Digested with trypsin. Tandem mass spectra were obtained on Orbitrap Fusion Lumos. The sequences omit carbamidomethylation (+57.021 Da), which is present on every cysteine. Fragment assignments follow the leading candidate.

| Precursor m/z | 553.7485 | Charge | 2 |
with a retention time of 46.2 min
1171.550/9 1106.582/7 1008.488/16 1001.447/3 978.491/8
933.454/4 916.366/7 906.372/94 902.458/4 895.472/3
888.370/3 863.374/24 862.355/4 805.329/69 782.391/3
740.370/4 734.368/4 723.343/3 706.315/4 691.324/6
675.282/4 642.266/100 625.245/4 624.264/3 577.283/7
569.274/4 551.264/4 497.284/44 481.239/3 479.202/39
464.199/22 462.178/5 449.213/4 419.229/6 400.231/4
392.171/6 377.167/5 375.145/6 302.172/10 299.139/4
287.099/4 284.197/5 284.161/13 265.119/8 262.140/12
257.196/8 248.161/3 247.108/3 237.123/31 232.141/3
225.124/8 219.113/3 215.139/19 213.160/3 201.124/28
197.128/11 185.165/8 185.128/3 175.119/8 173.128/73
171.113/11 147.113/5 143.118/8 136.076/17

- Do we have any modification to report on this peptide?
  No modification to report.

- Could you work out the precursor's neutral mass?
  Using (m/z − 1.00728) × 2, the mass is 1105.482 Da.

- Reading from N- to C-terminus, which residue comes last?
  Arginine, written R.

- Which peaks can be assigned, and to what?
  136.076 [imm. Y]; 173.128 [a2]; 175.119 [y1]; 197.128 [int. LT-H2O]; 201.124 [b2]; 215.139 [int. LT]; 232.141 [y2]; 237.123 [int. TY-CO]; 247.108 [int. TY-H2O]; 265.119 [int. TY]; 284.161 [b3-H2O]; 302.172 [b3]; 375.145 [y3-NH3]; 392.171 [y3]; 462.178 [y4-NH3]; 479.202 [y4]; 625.245 [y5-NH3]; 642.266 [y5]; 805.329 [y6]; 888.370 [y7-H2O]; 906.372 [y7]; 1001.447 [y8-H2O]

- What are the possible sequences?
  SLTYYSCGR [99%]
Apparently also in the isolation window: ELGDNISDDK, charge 2, m/z 553.26; its peaks: 147.113 [y1]; 262.140 [y2]; 377.167 [y3]; 464.199 [y4]; 577.283 [y5]; 691.324 [y6]; 863.374 [y8]